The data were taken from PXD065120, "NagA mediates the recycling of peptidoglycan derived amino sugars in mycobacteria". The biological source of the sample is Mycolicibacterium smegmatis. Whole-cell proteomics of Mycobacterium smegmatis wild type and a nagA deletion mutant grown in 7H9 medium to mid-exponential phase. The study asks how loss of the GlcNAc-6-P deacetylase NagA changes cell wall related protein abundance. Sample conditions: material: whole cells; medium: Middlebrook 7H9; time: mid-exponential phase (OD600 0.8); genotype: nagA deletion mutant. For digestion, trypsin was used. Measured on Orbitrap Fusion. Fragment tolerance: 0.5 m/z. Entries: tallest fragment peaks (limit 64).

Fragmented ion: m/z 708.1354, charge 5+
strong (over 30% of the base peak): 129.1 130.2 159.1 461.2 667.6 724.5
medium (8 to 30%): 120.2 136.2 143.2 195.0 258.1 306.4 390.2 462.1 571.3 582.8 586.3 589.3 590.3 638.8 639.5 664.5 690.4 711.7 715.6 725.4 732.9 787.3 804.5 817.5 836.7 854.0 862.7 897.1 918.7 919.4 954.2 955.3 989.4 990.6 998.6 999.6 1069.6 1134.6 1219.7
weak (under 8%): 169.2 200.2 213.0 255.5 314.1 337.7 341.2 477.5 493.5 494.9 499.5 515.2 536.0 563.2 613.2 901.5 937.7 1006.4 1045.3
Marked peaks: y3 +PPK (341.2), y5 +AS (499.5), y6 +S (586.3), y17++ (836.7), b4 (571.3), b7++ +MAF (461.2), y1-H2O (129.1), b12-H2O++ (724.5), a2 (258.1), immonium F (120.2), immonium Y (136.2), immonium W (159.1)
Leading candidate: ERERMAFHSASYWDVTAELDASVSDPSASPPK
How sure: 0.90
Modified residues: none | Chemical formula: C153H230N42O53S | Monoisotopic mass: 3535.6314 Da | Intensity explained: 32% | Bonds covered: 6 of 31 | Protein: DNA topoisomerase 1 (topA, A0R5D9) | Residues: 204-235 | Species: Mycolicibacterium smegmatis | Observed mass: 3535.641 Da | Order not shown by the fragments: E1-R4, M5-F7, H8-V15, T16-P26, A28-S29, P30-K32